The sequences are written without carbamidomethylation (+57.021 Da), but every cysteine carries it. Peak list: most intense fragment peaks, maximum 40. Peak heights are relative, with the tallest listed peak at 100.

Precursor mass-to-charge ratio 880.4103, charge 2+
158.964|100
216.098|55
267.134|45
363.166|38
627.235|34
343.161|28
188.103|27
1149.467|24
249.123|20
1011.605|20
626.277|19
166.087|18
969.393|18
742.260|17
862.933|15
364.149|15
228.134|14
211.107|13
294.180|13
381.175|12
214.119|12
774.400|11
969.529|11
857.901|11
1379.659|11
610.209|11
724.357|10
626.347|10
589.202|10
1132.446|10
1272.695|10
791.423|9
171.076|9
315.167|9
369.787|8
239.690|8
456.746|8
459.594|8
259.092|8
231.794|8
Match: INDPDANNDPTLVNTF, probable
Molecular formula: C75H114N20O29 | Mass error: -0.0 ppm | Backbone bonds with an ion: 7 of 15 | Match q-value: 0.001 | Protein match: Uncharacterized protein (NVIE_016740, A0A060HS03) | Protein positions: 212-227 | Species: Nitrososphaera viennensis | Observed mass: 1758.806 Da | Cleavage: one end was not made by the enzyme
Annotation: y1 166.087, NT-CO internal 188.103, b2-NH3 211.107, VN internal 214.119, NT internal 216.098, b2 228.134, y2-H2O 249.123, y2 267.134, a3 315.167, b3 343.161, y3-H2O 363.166, y3-NH3 364.149, y3 381.175, b6 626.277, PTLVNT internal 626.347, PDANND internal 627.235, y7-NH3 774.400, y7 791.423, b9 969.393, b11-H2O 1149.467, b13 1379.659

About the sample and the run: The sample is from Nitrososphaera viennensis EN76. Membrane fractions were isolated by ultracentrifugation, solubilised with DDM and separated by 3-12% BN-PAGE or 15% SDS-Tricine-PAGE. Gel bands were reduced, alkylated and digested with trypsin, chymotrypsin or GluC, then desalted on C18 StageTips. Analysis by nanoLC-MS/MS on a Q Exactive HF-X with HCD. The sample: strain: EN76; material: membrane fraction; medium: freshwater medium with ammonium chloride and pyruvate; setting: continuous bioreactor culture; extract: n-dodecyl-beta-D-maltoside solubilised membrane proteins, gel bands. For digestion, trypsin was used. The peak lists were processed by MaxQuant, which moves fragments of known charge to their 1+ m/z.